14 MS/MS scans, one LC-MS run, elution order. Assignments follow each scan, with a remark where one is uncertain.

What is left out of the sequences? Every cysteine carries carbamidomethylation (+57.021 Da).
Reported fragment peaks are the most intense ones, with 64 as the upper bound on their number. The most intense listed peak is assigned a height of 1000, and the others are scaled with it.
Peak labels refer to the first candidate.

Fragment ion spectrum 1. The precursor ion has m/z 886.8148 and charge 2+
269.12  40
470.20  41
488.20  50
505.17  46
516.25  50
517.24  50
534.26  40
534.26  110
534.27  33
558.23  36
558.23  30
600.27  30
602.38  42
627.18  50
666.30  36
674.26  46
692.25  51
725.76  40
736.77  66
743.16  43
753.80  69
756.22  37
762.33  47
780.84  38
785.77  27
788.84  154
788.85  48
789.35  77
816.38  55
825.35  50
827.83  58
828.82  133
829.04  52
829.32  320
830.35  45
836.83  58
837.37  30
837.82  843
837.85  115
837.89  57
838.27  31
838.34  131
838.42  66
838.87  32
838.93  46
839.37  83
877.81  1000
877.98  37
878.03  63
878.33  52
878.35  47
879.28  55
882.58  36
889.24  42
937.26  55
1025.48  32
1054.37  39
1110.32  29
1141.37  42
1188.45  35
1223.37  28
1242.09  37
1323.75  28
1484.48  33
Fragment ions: 534.26 y4, 837.37 y7 +SSE, 488.20 b4, 1110.32 b10, 516.25 y4-H2O, 517.24 y4-NH3, 269.12 b2-NH3, 470.20 b4-H2O, 838.27 b8-H3PO4, 1141.37 b11-H3PO4, 837.82 p-H3PO4++, 877.81 p-H2O++
Assignment: ERSDS(ph)GGS(ph)SSEPFDR
Chance of being right: 50%
Competing matches: ERS(ph)DSGGS(ph)SSEPFDR [20%]; ERS(ph)DS(ph)GGSSSEPFDR [10%]
The peaks do not settle the modification site.
Neutral mass: 1771.615 Da

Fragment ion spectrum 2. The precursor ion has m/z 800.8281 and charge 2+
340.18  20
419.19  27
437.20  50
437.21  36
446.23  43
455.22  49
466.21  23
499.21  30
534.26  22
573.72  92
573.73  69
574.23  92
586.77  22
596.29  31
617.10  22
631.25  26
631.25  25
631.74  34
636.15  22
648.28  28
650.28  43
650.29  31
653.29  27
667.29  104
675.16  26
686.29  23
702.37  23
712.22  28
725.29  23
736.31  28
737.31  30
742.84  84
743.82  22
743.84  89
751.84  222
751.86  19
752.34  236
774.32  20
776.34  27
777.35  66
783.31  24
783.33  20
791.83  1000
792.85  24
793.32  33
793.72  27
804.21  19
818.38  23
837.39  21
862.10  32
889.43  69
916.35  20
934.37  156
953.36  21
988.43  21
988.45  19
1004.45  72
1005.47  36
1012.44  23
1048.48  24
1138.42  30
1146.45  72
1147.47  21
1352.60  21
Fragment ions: 446.23 y4, 934.37 y8, 1146.45 y10 +PD, 573.73 y10++, 631.25 y11++ +D, 736.31 y13++ +PL, 340.18 b3 +EPL, 455.22 b4 +D, 667.29 b6 +PD, 988.43 b9 +PSH, 916.35 y8-H2O, 1048.48 y10-H3PO4, 437.20 b4-H2O, 534.26 b5-H2O, 751.84 p-H3PO4++, 791.83 p-H2O++, 574.23 y10++ iso1, 752.34 p-H3PO4++ iso1
Assignment: EPLDPDPSHS(ph)PSDK
Chance of being right: 85%
Competing matches: none close
Precursor error: -2.3 ppm
Bonds covered: 6 of 13
Neutral mass: 1599.642 Da

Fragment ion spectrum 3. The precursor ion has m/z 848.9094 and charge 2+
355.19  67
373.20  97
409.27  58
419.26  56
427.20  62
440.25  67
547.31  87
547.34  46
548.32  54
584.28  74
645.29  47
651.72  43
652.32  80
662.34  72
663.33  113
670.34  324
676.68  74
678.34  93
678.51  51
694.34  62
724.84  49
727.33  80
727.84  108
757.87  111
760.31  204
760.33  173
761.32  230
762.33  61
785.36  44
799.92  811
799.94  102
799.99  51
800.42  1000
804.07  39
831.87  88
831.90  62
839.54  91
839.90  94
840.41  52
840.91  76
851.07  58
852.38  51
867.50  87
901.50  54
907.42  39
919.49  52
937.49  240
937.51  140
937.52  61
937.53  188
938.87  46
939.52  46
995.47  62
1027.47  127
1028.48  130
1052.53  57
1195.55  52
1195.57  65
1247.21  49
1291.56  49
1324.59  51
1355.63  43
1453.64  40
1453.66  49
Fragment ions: 373.20 y3 +EPK, 670.34 y6 +PAE, 937.49 y9 +PGL, 1052.53 y10 +D, 645.29 b5, 760.31 b6 +D, 1027.47 b9 +PGL, 1195.55 b11 +PA, 1324.59 b12 +E, 1453.64 b13 +E, 727.33 b13++, 355.19 y3-H2O, 652.32 y6-H2O, 919.49 y9-H2O, 547.31 b5-H3PO4, 662.34 b6-H3PO4, 678.34 b13-H3PO4++, 799.92 p-H3PO4++, 839.90 p-H2O++, 840.41 p-NH3++, 800.42 p-H3PO4++ iso1, 840.91 p-NH3++ iso1
Assignment: IHRAS(ph)DPGLPAEEPK
Chance of being right: 90%
Competing matches: none close
Precursor error: +3.6 ppm
Bonds covered: 6 of 14
Neutral mass: 1695.804 Da

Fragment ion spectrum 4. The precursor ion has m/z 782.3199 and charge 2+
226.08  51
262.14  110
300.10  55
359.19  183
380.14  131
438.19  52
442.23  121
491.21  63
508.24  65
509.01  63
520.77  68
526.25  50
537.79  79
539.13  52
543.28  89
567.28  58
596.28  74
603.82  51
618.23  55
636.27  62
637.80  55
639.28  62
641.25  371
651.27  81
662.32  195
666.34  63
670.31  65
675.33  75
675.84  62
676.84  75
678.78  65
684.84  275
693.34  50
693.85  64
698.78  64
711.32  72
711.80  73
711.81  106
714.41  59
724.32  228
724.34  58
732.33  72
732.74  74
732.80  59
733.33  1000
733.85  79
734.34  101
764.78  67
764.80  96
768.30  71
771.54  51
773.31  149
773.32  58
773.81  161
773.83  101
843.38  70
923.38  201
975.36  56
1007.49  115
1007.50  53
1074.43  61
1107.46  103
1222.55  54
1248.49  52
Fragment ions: 262.14 y2 +DK, 359.19 y3 +P, 641.25 y5 +TT(ph), 1007.49 y8 +PLR, 670.31 y11++ +MNS, 923.38 b8, 442.23 y4-H3PO4, 543.28 y5-H3PO4, 539.13 b5-H2O, 1107.46 b10-H3PO4, 733.33 p-H3PO4++, 773.31 p-H2O++, 773.81 p-H2O++ iso1
Assignment: S(ph)GMNSPLRTT(ph)PDK
Chance of being right: 50%
Competing matches: SGMNS(ph)PLRTT(ph)PDK [30%]; S(ph)GMNSPLRT(ph)TPDK [10%]; SGMNS(ph)PLRT(ph)TPDK [5%]
The peaks do not settle the modification site.
Neutral mass: 1562.625 Da

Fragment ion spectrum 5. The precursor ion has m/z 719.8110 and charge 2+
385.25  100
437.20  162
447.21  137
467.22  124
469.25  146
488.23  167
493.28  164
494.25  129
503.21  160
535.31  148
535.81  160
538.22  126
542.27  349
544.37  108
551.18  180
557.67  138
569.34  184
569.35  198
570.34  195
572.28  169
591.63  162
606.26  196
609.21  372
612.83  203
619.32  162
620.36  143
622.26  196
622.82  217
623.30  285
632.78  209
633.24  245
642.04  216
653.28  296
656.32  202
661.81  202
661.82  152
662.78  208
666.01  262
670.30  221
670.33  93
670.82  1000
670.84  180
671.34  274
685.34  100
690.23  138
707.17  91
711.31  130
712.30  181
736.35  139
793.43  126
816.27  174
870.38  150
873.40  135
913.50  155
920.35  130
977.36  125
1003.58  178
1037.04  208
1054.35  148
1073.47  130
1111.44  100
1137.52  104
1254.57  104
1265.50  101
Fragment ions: 385.25 y3 +PIR, 569.34 y5 +PS, 873.40 y7 +HS(ph), 437.20 y7++, 542.27 y9++ +PL, 632.78 y10++ +T(ph), 1054.35 b9, 493.28 y9-H3PO4++, 670.82 p-H3PO4++
Assignment: SST(ph)PLHS(ph)PSPIR
Chance of being right: 70%
Competing matches: S(ph)STPLHS(ph)PSPIR [10%]; SS(ph)TPLHS(ph)PSPIR [5%]
The peaks do not settle the modification site.
Neutral mass: 1437.607 Da

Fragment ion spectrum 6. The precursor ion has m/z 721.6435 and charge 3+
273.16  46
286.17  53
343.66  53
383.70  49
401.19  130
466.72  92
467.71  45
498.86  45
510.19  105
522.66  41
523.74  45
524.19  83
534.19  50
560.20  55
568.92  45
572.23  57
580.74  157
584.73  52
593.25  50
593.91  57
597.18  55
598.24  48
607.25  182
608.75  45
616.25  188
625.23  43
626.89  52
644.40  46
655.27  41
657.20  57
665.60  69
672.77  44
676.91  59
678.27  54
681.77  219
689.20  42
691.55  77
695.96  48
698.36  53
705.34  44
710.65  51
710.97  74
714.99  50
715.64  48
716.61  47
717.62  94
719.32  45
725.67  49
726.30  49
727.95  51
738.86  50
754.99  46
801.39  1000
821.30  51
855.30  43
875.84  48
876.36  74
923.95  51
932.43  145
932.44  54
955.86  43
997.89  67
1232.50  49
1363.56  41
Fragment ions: 801.39 y8, 401.19 y8++, 932.43 y9 +M, 466.72 y9++, 524.19 b8++, 580.74 b9++ +L, 616.25 b10++ +A, 681.77 b11++ +M, 343.66 y7-H2O++, 607.25 b10-H2O++, 672.77 b11-H2O++, 715.64 p-H2O+++
Assignment: SSNREY(ph)ETLAMPEGSQAGR
Chance of being right: 40%
Competing matches: S(ph)SNREYETLAMPEGSQAGR [10%]
The peaks do not settle the modification site.
Neutral mass: 2161.909 Da

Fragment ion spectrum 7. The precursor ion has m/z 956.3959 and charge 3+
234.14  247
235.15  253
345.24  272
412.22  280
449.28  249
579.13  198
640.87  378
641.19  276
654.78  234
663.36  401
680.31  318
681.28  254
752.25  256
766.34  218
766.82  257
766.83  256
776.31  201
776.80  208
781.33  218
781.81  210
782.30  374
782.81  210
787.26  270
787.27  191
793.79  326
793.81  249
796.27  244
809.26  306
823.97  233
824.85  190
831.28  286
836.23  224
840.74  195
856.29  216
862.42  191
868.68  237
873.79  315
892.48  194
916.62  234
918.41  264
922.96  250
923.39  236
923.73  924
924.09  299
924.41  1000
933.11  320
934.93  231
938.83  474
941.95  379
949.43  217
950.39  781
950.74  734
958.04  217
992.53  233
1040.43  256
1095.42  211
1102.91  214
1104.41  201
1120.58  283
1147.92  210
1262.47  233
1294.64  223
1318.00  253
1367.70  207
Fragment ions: 234.14 y2 +SK, 663.36 y6, 992.53 y9 +TDL, 1120.58 y10 +Q, 1294.64 y12 +SS, 787.26 b13++, 1102.91 b19++, 1262.47 y22-NH3++, 923.73 p-H3PO4+++, 950.39 p-H2O+++
Assignment: GLRDS(ph)HS(ph)SEEDEASSQTDLSQTISK
Chance of being right: 20%
Competing matches: GLRDS(ph)HSS(ph)EEDEASSQTDLSQTISK [20%]; GLRDSHS(ph)S(ph)EEDEASSQTDLSQTISK [15%]
The peaks do not settle the modification site.
Neutral mass: 2866.166 Da

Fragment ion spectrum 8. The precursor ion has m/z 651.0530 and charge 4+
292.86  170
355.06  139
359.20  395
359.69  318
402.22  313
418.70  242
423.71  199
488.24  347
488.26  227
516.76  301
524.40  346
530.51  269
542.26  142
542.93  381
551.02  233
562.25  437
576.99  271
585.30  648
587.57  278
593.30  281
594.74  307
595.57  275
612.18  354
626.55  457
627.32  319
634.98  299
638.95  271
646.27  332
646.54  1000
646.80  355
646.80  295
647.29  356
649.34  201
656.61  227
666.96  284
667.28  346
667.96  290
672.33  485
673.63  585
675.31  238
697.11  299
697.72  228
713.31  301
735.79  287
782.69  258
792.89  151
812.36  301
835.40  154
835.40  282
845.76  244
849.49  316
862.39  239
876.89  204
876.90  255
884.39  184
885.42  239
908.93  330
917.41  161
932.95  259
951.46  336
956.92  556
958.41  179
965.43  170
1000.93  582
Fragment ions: 359.20 y3 +SPR, 488.24 y4 +E, 585.30 y5 +P, 672.33 y6 +S, 713.31 y11++, 951.46 b8, 965.43 b15++, 423.71 b7-H2O++, 835.40 b14-NH3++, 956.92 b15-NH3++, 626.55 p-H3PO4++++, 646.54 p-H2O++++, 646.80 p-NH3++++
Assignment: QQDLHLESPQRQPEY(ph)SPESPR
Chance of being right: 85%
Competing matches: none close
Precursor error: +6.6 ppm
Bonds covered: 6 of 20
Neutral mass: 2600.183 Da

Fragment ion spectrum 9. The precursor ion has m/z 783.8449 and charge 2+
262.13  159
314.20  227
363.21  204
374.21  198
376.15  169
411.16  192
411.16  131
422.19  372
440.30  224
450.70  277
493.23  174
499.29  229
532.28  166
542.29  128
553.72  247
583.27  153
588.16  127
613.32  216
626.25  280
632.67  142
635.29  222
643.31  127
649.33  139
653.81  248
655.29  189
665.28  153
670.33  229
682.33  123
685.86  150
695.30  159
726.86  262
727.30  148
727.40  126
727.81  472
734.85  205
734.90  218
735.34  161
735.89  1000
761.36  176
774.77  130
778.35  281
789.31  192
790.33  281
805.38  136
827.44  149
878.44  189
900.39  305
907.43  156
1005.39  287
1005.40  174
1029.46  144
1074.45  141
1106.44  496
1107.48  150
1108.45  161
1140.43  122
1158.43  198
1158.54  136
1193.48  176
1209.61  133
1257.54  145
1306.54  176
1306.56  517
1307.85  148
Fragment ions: 789.31 y6, 1005.39 y8 +SE, 1106.44 y9 +T, 553.72 y9++, 1193.48 y10 +S, 1306.56 y11 +L, 727.30 y12++ +M(ox), 374.21 b3 +LM(ox)L, 649.33 b6 +STS, 695.30 y12-CH4SO++, 734.85 p-H3PO4++
Assignment: LM(ox)LSTSEY(ph)SQSPK
Chance of being right: 50%
Competing matches: LM(ox)LSTSEYSQS(ph)PK [45%]
The peaks do not settle the modification site.
Neutral mass: 1565.675 Da

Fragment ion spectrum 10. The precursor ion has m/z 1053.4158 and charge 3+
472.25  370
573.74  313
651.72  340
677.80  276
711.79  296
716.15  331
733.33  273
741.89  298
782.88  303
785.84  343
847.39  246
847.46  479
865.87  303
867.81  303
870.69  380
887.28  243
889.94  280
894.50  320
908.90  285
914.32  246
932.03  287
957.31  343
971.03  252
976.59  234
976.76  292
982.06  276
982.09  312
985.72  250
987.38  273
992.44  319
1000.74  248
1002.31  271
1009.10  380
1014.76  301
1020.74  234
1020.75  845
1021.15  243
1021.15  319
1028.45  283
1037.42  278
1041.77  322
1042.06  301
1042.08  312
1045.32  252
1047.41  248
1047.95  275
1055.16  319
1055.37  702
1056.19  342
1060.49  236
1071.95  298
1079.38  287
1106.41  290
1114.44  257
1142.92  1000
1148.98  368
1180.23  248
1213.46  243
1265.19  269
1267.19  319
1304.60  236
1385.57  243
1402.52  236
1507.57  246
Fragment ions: 472.25 y4, 733.33 y6 +CT, 1106.41 y20++, 1060.49 b9, 1304.60 b11 +ED, 1213.46 b22++, 573.74 y11-H3PO4++, 1402.52 y25-NH3++, 908.90 b17-H3PO4++, 1020.75 p-H3PO4+++, 1047.41 p-H2O+++
Assignment: LSHEDDHILEDAGSS(ph)DISS(ph)DAACTNPNK
Chance of being right: 20%
Competing matches: LSHEDDHILEDAGSS(ph)DIS(ph)SDAACTNPNK [10%]; LSHEDDHILEDAGS(ph)SDISS(ph)DAACTNPNK [10%]; LSHEDDHILEDAGSSDIS(ph)S(ph)DAACTNPNK [10%]
The peaks do not settle the modification site.
Neutral mass: 3157.226 Da

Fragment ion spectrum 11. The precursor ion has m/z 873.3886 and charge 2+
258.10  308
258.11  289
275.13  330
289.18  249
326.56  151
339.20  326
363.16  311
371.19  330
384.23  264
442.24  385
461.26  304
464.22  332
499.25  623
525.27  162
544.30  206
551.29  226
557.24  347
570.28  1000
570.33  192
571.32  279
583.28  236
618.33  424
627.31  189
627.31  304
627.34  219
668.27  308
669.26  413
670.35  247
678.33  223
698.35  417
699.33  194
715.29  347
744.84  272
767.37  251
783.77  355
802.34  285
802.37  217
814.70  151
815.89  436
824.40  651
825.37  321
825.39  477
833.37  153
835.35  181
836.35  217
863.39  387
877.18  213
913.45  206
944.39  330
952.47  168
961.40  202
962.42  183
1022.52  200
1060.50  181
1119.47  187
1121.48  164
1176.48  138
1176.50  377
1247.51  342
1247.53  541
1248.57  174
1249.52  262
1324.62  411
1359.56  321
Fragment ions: 289.18 y3 +AAK, 557.24 y5 +TS(ph), 961.40 y8 +QFE, 1119.47 y10 +AS, 1176.50 y11 +G, 1247.53 y12 +A, 744.84 y14++ +LQ, 258.11 b3 +ADA, 371.19 b4 +L, 499.25 b5 +Q, 570.28 b6 +A, 627.31 b7 +G, 698.35 b8 +A, 913.45 b10 +SQ, 1060.50 b11 +F, 668.27 y6-H2O, 669.26 y6-NH3, 944.39 y8-NH3, 767.37 b9-H2O, 824.40 p-H3PO4++, 384.23 internal ALQA
Assignment: ADALQAGASQFETS(ph)AAK
Chance of being right: 65%
Competing matches: ADALQAGASQFET(ph)SAAK [35%]
The peaks do not settle the modification site.
Neutral mass: 1744.763 Da

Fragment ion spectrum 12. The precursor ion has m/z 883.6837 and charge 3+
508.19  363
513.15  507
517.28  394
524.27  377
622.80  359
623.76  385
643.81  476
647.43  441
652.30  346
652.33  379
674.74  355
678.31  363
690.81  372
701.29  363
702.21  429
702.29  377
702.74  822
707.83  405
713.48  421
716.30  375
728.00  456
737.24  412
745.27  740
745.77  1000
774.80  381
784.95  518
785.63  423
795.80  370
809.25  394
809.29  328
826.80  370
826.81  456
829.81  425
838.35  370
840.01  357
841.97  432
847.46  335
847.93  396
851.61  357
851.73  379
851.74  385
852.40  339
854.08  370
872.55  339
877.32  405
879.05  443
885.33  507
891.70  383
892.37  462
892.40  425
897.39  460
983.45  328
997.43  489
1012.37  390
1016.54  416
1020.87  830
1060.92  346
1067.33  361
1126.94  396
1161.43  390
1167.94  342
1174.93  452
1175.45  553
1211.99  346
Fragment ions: 678.31 y6, 997.43 y9 +TMS, 745.27 b13++, 826.81 b14++ +Y, 877.32 b15++ +T, 1174.93 b20++, 1020.87 b18-H3PO4++, 745.77 b13++ iso1
Assignment: LDSSEMDHSENEDYTMSS(ph)PLPGK
Chance of being right: 40%
Competing matches: LDSSEMDHSENEDYTMS(ph)SPLPGK [15%]
The peaks do not settle the modification site.
Neutral mass: 2648.029 Da

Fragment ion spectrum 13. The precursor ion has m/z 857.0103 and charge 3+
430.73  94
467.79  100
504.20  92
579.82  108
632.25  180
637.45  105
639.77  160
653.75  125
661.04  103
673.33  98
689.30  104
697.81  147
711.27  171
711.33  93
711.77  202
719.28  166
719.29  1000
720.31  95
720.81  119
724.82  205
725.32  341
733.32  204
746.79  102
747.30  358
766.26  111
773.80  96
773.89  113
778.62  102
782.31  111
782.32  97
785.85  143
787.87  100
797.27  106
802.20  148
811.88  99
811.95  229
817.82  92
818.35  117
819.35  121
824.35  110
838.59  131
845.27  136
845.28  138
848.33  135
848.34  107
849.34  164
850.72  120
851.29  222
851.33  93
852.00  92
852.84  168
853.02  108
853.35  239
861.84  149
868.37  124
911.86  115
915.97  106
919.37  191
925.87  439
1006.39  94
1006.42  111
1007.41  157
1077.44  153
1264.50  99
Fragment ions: 719.29 y5, 848.33 y6 +E, 919.37 y7 +A, 1006.42 y8 +S, 1077.44 y9 +A, 632.25 y11++ +DA, 785.85 y14++ +PPI, 653.75 b12++, 711.27 b13++ +D, 746.79 b14++ +A, 782.31 b15++ +A, 925.87 b18++ +SAE, 697.81 b14-H3PO4++, 733.32 b15-H3PO4++, 824.35 p-H3PO4+++, 851.33 p-NH3+++, 711.77 b13++ iso1
Assignment: TATCHSSSS(ph)PPIDAASAEPY(ph)GFR
Chance of being right: 35%
Competing matches: T(ph)ATCHSSSSPPIDAASAEPY(ph)GFR [15%]; TATCHS(ph)SSSPPIDAASAEPY(ph)GFR [15%]; TATCHSS(ph)SSPPIDAASAEPY(ph)GFR [10%]
The peaks do not settle the modification site.
Neutral mass: 2568.009 Da

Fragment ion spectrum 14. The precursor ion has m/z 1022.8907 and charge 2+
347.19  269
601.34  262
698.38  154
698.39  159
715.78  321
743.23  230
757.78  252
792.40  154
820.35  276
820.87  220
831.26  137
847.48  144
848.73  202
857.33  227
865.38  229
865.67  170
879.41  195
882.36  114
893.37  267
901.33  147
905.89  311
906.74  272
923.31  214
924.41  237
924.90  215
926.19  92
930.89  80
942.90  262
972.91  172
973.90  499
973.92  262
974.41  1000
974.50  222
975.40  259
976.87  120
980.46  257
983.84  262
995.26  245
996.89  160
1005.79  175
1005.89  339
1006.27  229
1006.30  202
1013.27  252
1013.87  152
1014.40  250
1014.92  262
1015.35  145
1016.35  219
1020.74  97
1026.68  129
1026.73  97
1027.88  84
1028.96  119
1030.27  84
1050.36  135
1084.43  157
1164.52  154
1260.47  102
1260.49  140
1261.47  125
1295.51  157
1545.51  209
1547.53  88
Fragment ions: 601.34 y5, 698.38 y6 +P, 865.38 y7 +S(ph), 1260.47 y10 +PS(ph)M, 882.36 b7, 1545.51 b12, 973.90 p-H3PO4++, 1013.87 p-H2O++, 1261.47 y10 iso1
Assignment: M(ox)SCFSRPS(ph)MS(ph)PTPLDR
Chance of being right: 80%
Competing matches: none close
Neutral mass: 2043.767 Da

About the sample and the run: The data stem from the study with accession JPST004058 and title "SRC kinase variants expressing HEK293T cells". The sample comes from Homo sapiens. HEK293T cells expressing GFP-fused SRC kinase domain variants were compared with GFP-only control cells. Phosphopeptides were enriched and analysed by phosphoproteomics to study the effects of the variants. Experimental condition: strain: HEK293T; material: cell lysate; extract: TiO2 phosphopeptide enrichment. The sample was digested using trypsin.